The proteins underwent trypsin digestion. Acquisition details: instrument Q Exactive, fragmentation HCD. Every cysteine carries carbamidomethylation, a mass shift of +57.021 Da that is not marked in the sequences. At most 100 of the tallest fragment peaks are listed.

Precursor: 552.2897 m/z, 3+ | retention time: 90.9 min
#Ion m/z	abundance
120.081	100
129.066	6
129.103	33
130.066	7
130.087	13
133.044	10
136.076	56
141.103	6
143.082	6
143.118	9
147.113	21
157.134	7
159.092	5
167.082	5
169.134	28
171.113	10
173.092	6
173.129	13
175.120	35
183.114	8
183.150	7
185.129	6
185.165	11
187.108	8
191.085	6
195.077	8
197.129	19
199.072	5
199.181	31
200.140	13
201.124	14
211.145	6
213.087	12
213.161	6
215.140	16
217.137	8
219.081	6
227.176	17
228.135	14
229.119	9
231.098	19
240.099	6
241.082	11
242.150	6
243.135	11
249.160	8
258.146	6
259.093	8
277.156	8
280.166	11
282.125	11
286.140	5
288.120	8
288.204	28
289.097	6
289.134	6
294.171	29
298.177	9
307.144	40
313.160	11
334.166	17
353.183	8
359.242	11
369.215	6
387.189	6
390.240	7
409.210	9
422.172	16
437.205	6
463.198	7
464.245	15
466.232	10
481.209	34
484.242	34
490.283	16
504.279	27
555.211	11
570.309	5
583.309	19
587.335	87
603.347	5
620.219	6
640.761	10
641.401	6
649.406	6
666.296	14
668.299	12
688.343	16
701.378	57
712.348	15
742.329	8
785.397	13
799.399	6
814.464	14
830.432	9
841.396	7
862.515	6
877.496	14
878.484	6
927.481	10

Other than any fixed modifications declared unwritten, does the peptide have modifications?
No, none.

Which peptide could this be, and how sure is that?
EEPVTADVINPMALR
Probability: 99%

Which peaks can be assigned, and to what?
587.335 y5
701.378 y6
175.120 y1
484.242 PVTAD internal
294.171 y5++
288.204 y2
231.098 a2
583.309 PVTADV internal
490.283 y4
814.464 y7
359.242 y3
241.082 b2-H2O
280.166 PVT-H2O internal
298.177 PVT internal
259.093 b2
742.329 b7
288.120 TAD internal
841.396 b8
437.205 b4-H2O
387.189 VTAD internal
369.215 PVTA internal
570.309 y5-NH3
286.140 ADV internal

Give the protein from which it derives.
U4/U6.U5 tri-snRNP-associated protein 1 (SART1, O43290), residues 148 to 162.

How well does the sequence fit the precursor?
Error +4.6 ppm vs. calculated m/z 552.2871.

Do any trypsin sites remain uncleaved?
None were missed.

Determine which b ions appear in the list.
b2, b7 and b8.